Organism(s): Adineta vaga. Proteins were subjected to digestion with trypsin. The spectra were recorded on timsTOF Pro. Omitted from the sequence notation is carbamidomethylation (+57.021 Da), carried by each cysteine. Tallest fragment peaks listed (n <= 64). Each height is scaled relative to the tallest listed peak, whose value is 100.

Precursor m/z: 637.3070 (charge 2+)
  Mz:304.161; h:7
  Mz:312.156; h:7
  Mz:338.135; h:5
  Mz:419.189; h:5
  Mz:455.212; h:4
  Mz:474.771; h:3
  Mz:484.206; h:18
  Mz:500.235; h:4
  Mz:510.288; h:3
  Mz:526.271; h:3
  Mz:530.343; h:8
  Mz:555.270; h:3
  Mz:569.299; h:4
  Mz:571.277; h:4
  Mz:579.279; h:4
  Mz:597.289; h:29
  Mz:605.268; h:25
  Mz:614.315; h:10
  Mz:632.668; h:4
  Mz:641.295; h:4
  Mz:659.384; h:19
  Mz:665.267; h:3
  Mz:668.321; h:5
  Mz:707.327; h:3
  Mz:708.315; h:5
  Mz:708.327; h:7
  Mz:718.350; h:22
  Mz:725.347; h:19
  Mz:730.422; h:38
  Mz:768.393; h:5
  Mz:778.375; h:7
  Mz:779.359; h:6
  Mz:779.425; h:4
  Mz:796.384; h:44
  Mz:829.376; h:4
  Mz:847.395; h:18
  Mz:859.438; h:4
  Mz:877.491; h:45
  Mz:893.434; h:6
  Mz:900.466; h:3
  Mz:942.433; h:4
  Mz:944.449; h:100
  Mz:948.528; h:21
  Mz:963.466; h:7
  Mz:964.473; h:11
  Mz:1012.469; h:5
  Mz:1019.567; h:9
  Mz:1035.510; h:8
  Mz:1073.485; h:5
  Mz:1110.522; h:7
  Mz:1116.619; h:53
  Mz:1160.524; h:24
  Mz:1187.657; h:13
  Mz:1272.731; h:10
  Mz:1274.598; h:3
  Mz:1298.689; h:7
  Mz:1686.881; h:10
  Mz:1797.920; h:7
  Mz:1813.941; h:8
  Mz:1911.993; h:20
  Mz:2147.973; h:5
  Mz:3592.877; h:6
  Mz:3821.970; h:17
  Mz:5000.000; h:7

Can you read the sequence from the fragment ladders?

Converting the precursor at m/z 637.3070 (2+) to neutral mass gives 1272.599 Da.

y ladder, starting at 19.018 for water plus a proton, read from the C-terminus:
y2 304.161: +285.143 = a gap that fits E + R, or V + W (order open)
y3 419.189: +115.028 = D
y4 605.268: +186.079 = W
y5 718.350: +113.082 = L/I
y6 847.395: +129.045 = E
y7 944.449: +97.054 = P
y8 1073.485: +129.036 = E
y9 1160.524: +87.039 = S
Delta mass, final y ion to intact peptide (MH+): 113.08 = L/I

Putting the steps together: LSEPELWD[gap 285.143]. This is not a full sequence. Each L may be isoleucine.

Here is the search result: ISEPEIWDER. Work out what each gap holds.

The gap of 285.143 is ER, calculated 285.144.
Whole peptide: calculated 1272.599 Da, measured 1272.599.

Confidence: very high, 99%
Assignments:
304.161  y_2
419.189  y_3
605.268  y_4
718.350  y_5
847.395  y_6
944.449  y_7
1073.485  y_8
1160.524  y_9
829.376  y_6-H2O
312.156  b_3-H2O
641.295  PEIWD internal